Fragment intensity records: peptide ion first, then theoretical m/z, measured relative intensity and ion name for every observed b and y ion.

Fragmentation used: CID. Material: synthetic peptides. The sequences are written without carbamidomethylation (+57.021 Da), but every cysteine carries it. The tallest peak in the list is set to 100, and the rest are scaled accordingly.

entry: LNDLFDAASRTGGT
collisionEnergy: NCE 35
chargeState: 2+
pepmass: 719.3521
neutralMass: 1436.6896
peak_mz: [228.13, 234.11, 325.17, 335.16, 343.16, 456.25, 491.26, 548.28, 552.28, 578.29, 602.80, 603.31, 605.79, 631.31, 649.33, 659.82, 662.81, 789.38, 835.39, 860.41, 947.45, 982.46, 1095.54, 1103.55, 1204.60, 1210.57, 1261.62, 1318.64]
int: [12, 1, 2, 22, 22, 23, 44, 2, 10, 72, 11, 37, 4, 23, 40, 54, 9, 16, 55, 42, 22, 62, 16, 100, 32, 28, 10, 2]
label: ["b2", "y3", "y7++", "y4", "b3", "b4", "y5", "y11++", "b10++", "y6", "b11++", "b5", "y12++", "b12++", "y7", "b13++", "y13++", "b7", "y9", "b8", "b9", "y10", "y11", "b10", "b11", "y12", "b12", "b13"]

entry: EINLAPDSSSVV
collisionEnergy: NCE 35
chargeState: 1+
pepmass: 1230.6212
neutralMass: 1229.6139
peak_mz: [541.30, 638.35, 690.33, 753.38, 761.37, 840.41, 874.45, 927.44, 988.49, 1014.47, 1113.54]
int: [7, 4, 100, 1, 24, 5, 6, 11, 11, 13, 96]
label: ["b5", "b6", "y7", "b7", "y8", "b8", "y9", "b9", "y10", "b10", "b11"]

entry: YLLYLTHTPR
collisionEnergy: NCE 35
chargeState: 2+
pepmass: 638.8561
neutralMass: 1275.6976
peak_mz: [272.17, 277.15, 306.17, 362.71, 373.22, 390.24, 444.24, 500.78, 503.27, 510.28, 553.30, 557.32, 611.33, 666.39, 724.41, 767.43, 887.47, 904.49, 1000.56, 1005.54]
int: [18, 40, 2, 5, 26, 29, 19, 100, 5, 37, 20, 22, 87, 8, 72, 5, 87, 16, 57, 21]
label: ["y2", "b2", "y5++", "y6++", "y3", "b3", "y7++", "y8++", "b8++", "y4", "b4", "y9++", "y5", "b5", "y6", "b6", "y7", "b7", "y8", "b8"]

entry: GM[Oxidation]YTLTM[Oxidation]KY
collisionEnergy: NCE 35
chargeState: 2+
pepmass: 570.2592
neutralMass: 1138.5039
peak_mz: [182.08, 205.06, 310.18, 368.13, 457.21, 468.23, 469.18, 479.72, 541.75, 558.26, 582.26, 671.34, 683.31, 772.39, 830.34, 935.45, 958.44]
int: [17, 25, 32, 26, 27, 6, 25, 32, 17, 73, 15, 37, 11, 63, 24, 100, 33]
label: ["y1", "b2", "y2", "b3", "y3", "y7++", "b4", "b8++", "y8++", "y4", "b5", "y5", "b6", "y6", "b7", "y7", "b8"]

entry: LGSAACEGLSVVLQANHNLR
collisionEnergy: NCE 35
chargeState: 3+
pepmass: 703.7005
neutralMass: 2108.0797
peak_mz: [258.14, 329.18, 400.22, 402.25, 483.27, 532.80, 539.30, 560.25, 582.34, 625.85, 653.35, 682.39, 689.29, 710.90, 724.38, 775.43, 852.44, 855.44, 890.96, 926.48, 965.53, 969.99, 998.51, 1064.60]
int: [2, 2, 4, 1, 2, 3, 1, 2, 4, 8, 4, 6, 4, 9, 3, 29, 4, 100, 84, 32, 2, 23, 28, 2]
label: ["b3", "b4", "b5", "y3", "y8++", "y9++", "y4", "b6", "y10++", "y11++", "y5", "y12++", "b7", "y13++", "y6", "y14++", "y7", "y15++", "y16++", "y17++", "y8", "y18++", "y19++", "y9"]

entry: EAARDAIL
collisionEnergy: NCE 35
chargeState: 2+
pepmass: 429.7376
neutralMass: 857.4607
peak_mz: [132.10, 201.09, 245.19, 272.12, 307.65, 316.22, 329.70, 364.19, 365.22, 543.25, 587.35, 614.29, 658.39, 727.37]
int: [79, 64, 36, 7, 4, 11, 7, 61, 4, 7, 7, 21, 11, 100]
label: ["y1", "b2", "y2", "b3", "b6++", "y3", "y6++", "b7++", "y7++", "b5", "y5", "b6", "y6", "b7"]

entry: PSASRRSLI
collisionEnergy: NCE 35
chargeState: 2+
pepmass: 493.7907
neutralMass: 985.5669
peak_mz: [185.09, 245.19, 256.13, 322.71, 328.19, 332.22, 343.16, 366.23, 371.70, 401.75, 428.24, 445.26, 488.32, 499.26, 644.42, 655.36, 731.45, 742.40, 855.48, 889.52]
int: [13, 2, 4, 4, 31, 2, 6, 6, 52, 26, 100, 20, 12, 5, 2, 7, 4, 2, 8, 2]
label: ["b2", "y2", "b3", "y5++", "b6++", "y3", "b4", "y6++", "b7++", "y7++", "b8++", "y8++", "y4", "b5", "y5", "b6", "y6", "b7", "b8", "y8"]

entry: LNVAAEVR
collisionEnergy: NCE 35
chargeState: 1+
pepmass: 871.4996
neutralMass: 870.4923
peak_mz: [274.19, 327.20, 398.24, 403.23, 469.28, 474.27, 545.30, 598.32, 644.37, 697.39, 758.42]
int: [100, 15, 13, 2, 21, 14, 14, 64, 42, 28, 14]
label: ["y2", "b3", "b4", "y3", "b5", "y4", "y5", "b6", "y6", "b7", "y7"]

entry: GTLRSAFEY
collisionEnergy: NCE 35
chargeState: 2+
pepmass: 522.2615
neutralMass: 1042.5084
peak_mz: [182.08, 293.67, 311.12, 367.20, 428.26, 431.72, 443.23, 458.19, 515.29, 586.33, 616.26, 733.40, 772.36, 862.44, 885.45]
int: [34, 26, 9, 2, 10, 37, 2, 16, 2, 27, 5, 45, 3, 100, 3]
label: ["y1", "b6++", "y2", "b7++", "b4", "b8++", "y7++", "y3", "b5", "b6", "y5", "b7", "y6", "b8", "y7"]

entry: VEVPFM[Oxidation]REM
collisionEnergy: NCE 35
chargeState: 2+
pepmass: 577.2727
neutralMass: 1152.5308
peak_mz: [229.12, 328.19, 413.68, 435.20, 463.22, 502.75, 527.74, 719.34, 729.31, 826.36, 875.44, 925.43]
int: [39, 20, 27, 6, 52, 8, 2, 3, 3, 100, 1, 19]
label: ["b2", "b3", "y6++", "y3", "y7++", "b8++", "y8++", "b6", "y5", "y6", "b7", "y7"]

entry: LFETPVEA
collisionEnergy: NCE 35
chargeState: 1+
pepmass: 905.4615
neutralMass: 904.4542
peak_mz: [318.17, 415.22, 491.25, 516.27, 588.30, 645.31, 687.37, 792.38, 816.41]
int: [3, 84, 6, 22, 4, 5, 30, 3, 100]
label: ["y3", "y4", "b4", "y5", "b5", "y6", "b6", "y7", "b7"]

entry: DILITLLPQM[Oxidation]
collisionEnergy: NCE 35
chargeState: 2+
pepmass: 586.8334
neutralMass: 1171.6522
peak_mz: [229.12, 342.20, 391.16, 455.29, 504.25, 556.33, 617.33, 669.42, 718.38, 782.50, 831.46, 944.55, 1007.61, 1057.63]
int: [4, 13, 61, 92, 100, 15, 7, 70, 32, 60, 5, 1, 2, 1]
label: ["b2", "b3", "y3", "b4", "y4", "b5", "y5", "b6", "y6", "b7", "y7", "y8", "b9", "y9"]

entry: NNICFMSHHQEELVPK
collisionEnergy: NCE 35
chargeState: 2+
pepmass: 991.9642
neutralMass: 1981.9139
peak_mz: [342.18, 343.23, 456.32, 585.36, 635.27, 649.28, 699.79, 714.40, 764.31, 780.32, 821.38, 842.46, 870.39, 877.92, 918.91, 934.94, 979.52, 1004.41, 1116.58, 1141.47, 1203.61, 1269.53, 1334.65, 1398.57, 1481.72, 1527.61, 1640.69, 1641.75, 1739.76]
int: [1, 1, 1, 2, 2, 2, 4, 1, 25, 1, 75, 5, 100, 3, 2, 3, 6, 3, 4, 5, 8, 2, 4, 6, 3, 4, 5, 7, 33]
label: ["b3", "y3", "y4", "y5", "b10++", "b5", "b11++", "y6", "b12++", "b6", "y13++", "y7", "b14++", "y14++", "b15++", "y15++", "y8", "b8", "y9", "b9", "y10", "b10", "y11", "b11", "y12", "b12", "b13", "y13", "b14"]

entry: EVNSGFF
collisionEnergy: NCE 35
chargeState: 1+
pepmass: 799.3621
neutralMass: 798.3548
peak_mz: [313.15, 343.16, 370.18, 430.19, 457.21, 487.21, 571.25, 634.28]
int: [2, 3, 2, 5, 3, 11, 27, 100]
label: ["y2", "b3", "y3", "b4", "y4", "b5", "y5", "b6"]